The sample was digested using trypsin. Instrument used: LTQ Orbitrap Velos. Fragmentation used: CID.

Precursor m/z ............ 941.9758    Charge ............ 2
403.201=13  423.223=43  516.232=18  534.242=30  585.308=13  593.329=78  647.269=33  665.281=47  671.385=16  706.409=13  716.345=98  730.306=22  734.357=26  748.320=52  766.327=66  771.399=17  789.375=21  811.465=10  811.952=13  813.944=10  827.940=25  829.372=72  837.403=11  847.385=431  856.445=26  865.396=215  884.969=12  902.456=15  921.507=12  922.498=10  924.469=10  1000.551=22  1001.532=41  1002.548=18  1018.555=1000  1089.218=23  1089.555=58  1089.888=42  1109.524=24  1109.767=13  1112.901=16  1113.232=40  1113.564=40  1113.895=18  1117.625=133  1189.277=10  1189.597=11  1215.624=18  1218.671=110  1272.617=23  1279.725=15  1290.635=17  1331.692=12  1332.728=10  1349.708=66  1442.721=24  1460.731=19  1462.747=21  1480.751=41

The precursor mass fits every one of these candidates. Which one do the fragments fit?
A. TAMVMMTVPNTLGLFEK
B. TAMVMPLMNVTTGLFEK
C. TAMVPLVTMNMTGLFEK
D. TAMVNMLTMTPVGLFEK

Best fit: A
Ion matches (b and y): 16 for A, 9 for B, 7 for C and 6 for D.

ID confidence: confident
What each peak is:
403.201 → b(4)+
423.223 → y(3)+
516.232 → b(5)-H2O+
534.242 → b(5)+
593.329 → y(5)+
647.269 → b(6)-H2O+
665.281 → b(6)+
706.409 → y(6)+
748.320 → b(7)-H2O+
766.327 → b(7)+
837.403 → a(8)+
847.385 → b(8)-H2O+
865.396 → b(8)+
921.507 → y(8)+
1000.551 → y(9)-H2O+
1001.532 → y(9)-NH3+
1018.555 → y(9)+
1117.625 → y(10)+
1218.671 → y(11)+
1272.617 → b(12)-H2O+
1290.635 → b(12)+
1331.692 → y(12)-H2O+
1349.708 → y(12)+
1442.721 → b(14)-H2O+
1460.731 → b(14)+
1462.747 → y(13)-H2O+
1480.751 → y(13)+